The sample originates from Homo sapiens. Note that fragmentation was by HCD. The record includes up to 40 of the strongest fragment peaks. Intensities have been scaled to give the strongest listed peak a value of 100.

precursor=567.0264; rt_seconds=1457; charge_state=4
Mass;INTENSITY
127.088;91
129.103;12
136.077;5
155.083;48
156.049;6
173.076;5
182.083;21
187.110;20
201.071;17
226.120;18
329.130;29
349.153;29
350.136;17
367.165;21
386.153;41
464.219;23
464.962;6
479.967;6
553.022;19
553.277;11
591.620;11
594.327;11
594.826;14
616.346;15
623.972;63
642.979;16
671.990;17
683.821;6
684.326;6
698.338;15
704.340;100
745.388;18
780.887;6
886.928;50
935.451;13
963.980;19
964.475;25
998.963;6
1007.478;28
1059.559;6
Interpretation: GPPSGPPDEEDKGEKEGSTVPR 0.90
Chemical formula: C94H149N27O38; Backbone bonds with an ion: 10 of 21; Taxon: Homo sapiens; Residues whose order the peaks leave open: G1-P2, P7-D8, E9-D11, G13-K15, G17-R22
Marked peaks: {"616.35": "y6", "745.39": "y7", "1059.56": "y10", "594.33": "y11++", "780.89": "y14++", "886.93": "y16++", "591.62": "y16+++", "935.45": "y17++", "623.97": "y17+++", "642.98": "y18+++", "1007.48": "y19++", "671.99": "y19+++", "704.34": "y20+++", "155.08": "b2", "998.96": "y19-NH3++", "127.09": "a2", "367.17": "int(GPPD)", "594.83": "y11++ M+1"}